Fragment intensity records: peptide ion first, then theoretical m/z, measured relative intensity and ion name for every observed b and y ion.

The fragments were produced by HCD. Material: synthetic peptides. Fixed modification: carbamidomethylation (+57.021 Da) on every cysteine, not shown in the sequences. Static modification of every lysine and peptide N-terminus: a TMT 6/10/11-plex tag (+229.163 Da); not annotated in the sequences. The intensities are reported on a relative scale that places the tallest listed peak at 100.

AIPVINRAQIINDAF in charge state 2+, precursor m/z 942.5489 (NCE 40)
* 166.086 | 3 <y1>
* 237.123 | 1 <y2>
* 301.207 | 100 <b1>
* 414.291 | 36 <b2>
* 497.324 | 2 <b7^2>
* 511.344 | 2 <b3>
* 596.872 | 4 <b9^2>
* 610.413 | 11 <b4>
* 653.414 | 2 <b10^2>
* 723.497 | 6 <b5>
* 824.491 | 5 <b13^2>
* 837.540 | 2 <b6>
* 1470.806 | 11 <y13>
* 1583.890 | 1 <y14>

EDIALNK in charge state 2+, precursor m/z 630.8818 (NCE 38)
* 359.213 | 27 <b1>
* 376.276 | 32 <y1>
* 474.240 | 100 <b2>
* 490.319 | 33 <y2>
* 587.324 | 31 <b3>
* 603.403 | 25 <y3>
* 658.361 | 41 <b4>
* 674.440 | 31 <y4>
* 771.445 | 22 <b5>
* 787.524 | 25 <y5>
* 885.488 | 10 <b6>
* 902.551 | 14 <y6>

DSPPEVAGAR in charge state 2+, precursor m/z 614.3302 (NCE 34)
* 175.119 | 42 <y1>
* 303.178 | 4 <y3>
* 345.197 | 65 <b1>
* 374.215 | 6 <y4>
* 432.229 | 49 <b2>
* 473.283 | 45 <y5>
* 699.378 | 15 <y7>
* 755.377 | 65 <b5>
* 796.431 | 67 <y8>
* 854.446 | 21 <b6>
* 883.463 | 100 <y9>
* 925.483 | 21 <b7>
* 982.504 | 12 <b8>
* 1053.541 | 17 <b9>

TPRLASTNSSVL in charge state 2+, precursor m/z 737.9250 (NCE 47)
* 132.102 | 15 <y1>
* 231.170 | 24 <y2>
* 331.218 | 100 <b1>
* 428.271 | 9 <b2>
* 478.790 | 11 <b7^2>
* 535.811 | 49 <b8^2>
* 579.327 | 19 <b9^2>
* 584.372 | 12 <b3>
* 622.843 | 6 <b10^2>
* 697.456 | 4 <b4>
* 768.493 | 3 <b5>
* 855.525 | 3 <b6>
* 956.573 | 7 <b7>
* 1070.616 | 11 <b8>
* 1144.632 | 6 <y11>
* 1157.648 | 4 <b9>

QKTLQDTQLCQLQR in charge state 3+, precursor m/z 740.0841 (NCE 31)
* 175.119 | 17 <y1>
* 465.313 | 33 <b4^2>
* 529.342 | 33 <b5^2>
* 586.856 | 100 <b6^2>
* 637.379 | 17 <b7^2>
* 701.409 | 33 <b8^2>
* 757.951 | 17 <b9^2>
* 901.995 | 17 <b11^2>
* 1022.567 | 17 <b13^2>
* 1046.541 | 50 <y8>
* 1161.568 | 17 <y9>

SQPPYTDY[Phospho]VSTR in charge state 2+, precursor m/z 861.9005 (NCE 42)
* 175.119 | 41 <y1>
* 276.167 | 14 <y2>
* 317.202 | 100 <b1>
* 363.199 | 18 <y3>
* 445.261 | 100 <b2>
* 462.267 | 8 <y4>
* 542.314 | 8 <b3>
* 591.247 | 1 <y9^2>
* 639.366 | 1 <b4>
* 639.774 | 3 <y10^2>
* 705.297 | 36 <y5>
* 802.430 | 7 <b5>
* 820.324 | 8 <y6>
* 921.371 | 9 <y7>
* 1018.504 | 12 <b7>
* 1084.435 | 7 <y8>
* 1181.487 | 19 <y9>
* 1261.534 | 5 <b8>
* 1278.540 | 14 <y10>

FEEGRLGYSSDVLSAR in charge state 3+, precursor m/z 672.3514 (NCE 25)
* 175.119 | 22 <y1>
* 424.727 | 22 <b5^2>
* 506.281 | 11 <b2>
* 545.341 | 61 <y5>
* 635.324 | 50 <b3>
* 660.367 | 6 <y6>
* 662.354 | 17 <y12^2>
* 690.865 | 94 <y13^2>
* 735.857 | 100 <b11^2>
* 747.400 | 6 <y7>
* 755.386 | 17 <y14^2>
* 785.391 | 17 <b12^2>
* 819.908 | 6 <y15^2>
* 834.432 | 17 <y8>
* 841.933 | 17 <b13^2>
* 885.449 | 17 <b14^2>
* 920.968 | 22 <b15^2>
* 1054.516 | 6 <y10>
* 1167.600 | 6 <y11>